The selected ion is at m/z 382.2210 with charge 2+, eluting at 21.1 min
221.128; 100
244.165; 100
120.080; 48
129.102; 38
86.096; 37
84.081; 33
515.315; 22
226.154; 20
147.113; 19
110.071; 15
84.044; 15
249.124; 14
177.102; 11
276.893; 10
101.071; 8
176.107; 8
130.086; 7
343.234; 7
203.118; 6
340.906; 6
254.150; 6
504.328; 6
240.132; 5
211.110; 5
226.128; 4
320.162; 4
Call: TFATVPK
Confidence in the match: fairly confident
Lower-ranked matches: none
Calculated monoisotopic mass: 762.4276 Da; Precursor error: -0.2 ppm; Matched intensity: 74%; Observed mass: 762.427 Da; Residues whose order the peaks leave open: T1-F2
What each peak is:
- imm. K-17, 84.081
- imm. F, 120.080
- y1-18, 129.102
- y1-17, 130.086
- y1, 147.113
- a2, 221.128
- y2-18, 226.154
- y2, 244.165
- b2, 249.124
- b3, 320.162
- y3, 343.234
- y5, 515.315

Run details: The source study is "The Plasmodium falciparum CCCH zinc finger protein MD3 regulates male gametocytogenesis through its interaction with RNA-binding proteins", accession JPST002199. Experimental condition: organism: Plasmodium falciparum. Protease for the digest: trypsin. MS2 fragmentation method: HCD.